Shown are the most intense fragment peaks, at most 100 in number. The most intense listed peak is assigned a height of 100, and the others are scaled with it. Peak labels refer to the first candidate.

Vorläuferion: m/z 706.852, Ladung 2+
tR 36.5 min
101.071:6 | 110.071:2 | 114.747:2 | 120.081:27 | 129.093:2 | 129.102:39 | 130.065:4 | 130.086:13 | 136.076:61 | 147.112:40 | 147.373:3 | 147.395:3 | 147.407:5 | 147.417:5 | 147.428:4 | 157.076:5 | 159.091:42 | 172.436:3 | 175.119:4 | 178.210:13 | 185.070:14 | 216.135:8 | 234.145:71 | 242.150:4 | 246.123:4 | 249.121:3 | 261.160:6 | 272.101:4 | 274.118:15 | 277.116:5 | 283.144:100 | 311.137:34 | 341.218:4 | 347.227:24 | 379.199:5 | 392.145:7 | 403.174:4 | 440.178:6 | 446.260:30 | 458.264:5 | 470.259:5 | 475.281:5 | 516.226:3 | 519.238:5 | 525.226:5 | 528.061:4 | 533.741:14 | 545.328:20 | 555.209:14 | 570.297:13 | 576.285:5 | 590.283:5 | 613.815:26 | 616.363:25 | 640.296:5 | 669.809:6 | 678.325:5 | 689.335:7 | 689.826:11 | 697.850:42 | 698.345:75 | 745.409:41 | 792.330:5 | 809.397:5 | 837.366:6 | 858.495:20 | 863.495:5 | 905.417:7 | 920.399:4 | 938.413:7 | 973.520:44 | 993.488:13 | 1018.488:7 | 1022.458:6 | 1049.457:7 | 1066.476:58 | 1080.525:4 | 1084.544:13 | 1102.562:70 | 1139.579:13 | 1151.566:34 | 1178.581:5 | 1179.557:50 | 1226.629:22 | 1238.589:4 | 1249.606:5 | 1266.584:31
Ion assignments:
* 698.345 = parent-NH3++
* 234.145 = y2
* 1066.476 = b8
* 1179.557 = b9
* 159.091 = immonium W
* 697.850 = parent-H2O++
* 147.112 = y1
* 129.102 = y1-H2O
* 1151.566 = a9
* 1266.584 = b10
* 120.081 = immonium F
* 613.815 = y10++
* 347.227 = y3
* 1226.629 = y10
* 274.118 = b2
* 533.741 = b8++
* 130.086 = y1-NH3
* 570.297 = y9++
* 1139.579 = y9
* 216.135 = y2-H2O
* 938.413 = b7
* 1049.457 = b8-NH3
* 837.366 = b6
* 101.071 = immonium Q
* 277.116 = internal FE
* 525.226 = b8-NH3++
* 458.264 = y4-NH3
* 590.283 = b9++
* 475.281 = y4
* 242.150 = internal QL
* 920.399 = b7-H2O
* 246.123 = a2
* 403.174 = b3-H2O
* 1238.589 = a10
* 249.121 = internal FE-CO
Rank 1: WSFERMTQLSK (confident)
Modifications: none | Theoretical neutral mass: 1411.6918 Da | Intensity explained: 52% | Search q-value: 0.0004 | Precursor neutral mass: 1411.689 Da | Order not shown by the fragments: F3-M6

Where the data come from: Measured on Orbitrap Fusion ETD (HCD). No biological sample was used; the peptides were synthesised.